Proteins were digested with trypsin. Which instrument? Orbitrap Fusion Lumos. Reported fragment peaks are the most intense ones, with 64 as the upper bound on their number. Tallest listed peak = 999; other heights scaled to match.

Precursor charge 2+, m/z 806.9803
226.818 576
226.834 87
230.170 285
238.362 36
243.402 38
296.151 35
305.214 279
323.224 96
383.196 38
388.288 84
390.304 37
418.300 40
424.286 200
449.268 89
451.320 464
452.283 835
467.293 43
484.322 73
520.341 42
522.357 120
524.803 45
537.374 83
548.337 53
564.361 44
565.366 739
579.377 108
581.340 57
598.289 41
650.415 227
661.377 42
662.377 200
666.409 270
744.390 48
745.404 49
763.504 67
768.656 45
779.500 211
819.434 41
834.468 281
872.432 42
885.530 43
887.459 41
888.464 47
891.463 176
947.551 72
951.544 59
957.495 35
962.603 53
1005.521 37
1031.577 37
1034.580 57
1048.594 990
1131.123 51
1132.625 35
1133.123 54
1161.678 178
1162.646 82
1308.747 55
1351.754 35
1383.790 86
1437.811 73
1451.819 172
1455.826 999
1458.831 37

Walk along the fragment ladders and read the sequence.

The precursor, m/z 806.9803 with charge state 2+, has neutral mass 1611.946 Da.

Beginning at water plus a proton (19.018), read the y ions from the C-terminus:
y1 451.320: +432.302 = K(+304.21)
y2 579.377: +128.057 = Q
y3 666.409: +87.032 = S
y4 779.500: +113.091 = L/I
y6 951.544: +172.044 = tentatively D + G, order unknown
y7 1048.594: +97.050 = P
y8 1161.678: +113.084 = L/I
Taking the last y ion from MH+ leaves 451.28 = F with the terminal +304.21

b-ion ladder, read starting at the N-terminus, from a single proton (1.007):
b1 452.283: +451.276 = F with the terminal +304.21
b2 565.366: +113.083 = L/I
b 834.468: +269.102 = an unread stretch
b 947.551: +113.083 = L/I
b 1034.580: +87.029 = S
b 1162.646: +128.066 = Q
Between the last b ion and the whole peptide (MH+ - H2O): 432.30 = K(+304.21)

These singly charged ions give only part of the sequence: [+304.2071]-FLP[172.044 Da]LSQK[+304.2071]. I and L are not distinguished.

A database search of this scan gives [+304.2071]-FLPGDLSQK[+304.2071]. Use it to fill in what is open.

- GD: calculated 172.048, observed 172.044
Total: 1611.948 Da calculated, 1611.946 Da from the precursor.

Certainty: 0.99
Peaks accounted for: [(451.320, "y1 +K[+304.2071]"), (579.377, "y2 +Q"), (666.409, "y3 +S"), (779.500, "y4 +L"), (951.544, "y6 +GD"), (1048.594, "y7 +P"), (524.803, "y7++"), (1161.678, "y8 +L"), (581.340, "y8++"), (452.283, "b1 +[+304.2071]-F"), (565.366, "b2 +L"), (834.468, "b5 +PGD"), (947.551, "b6 +L"), (1034.580, "b7 +S"), (1162.646, "b8 +Q"), (1031.577, "y7-NH3"), (424.286, "a1"), (537.374, "a2"), (305.214, "cleaved tag")]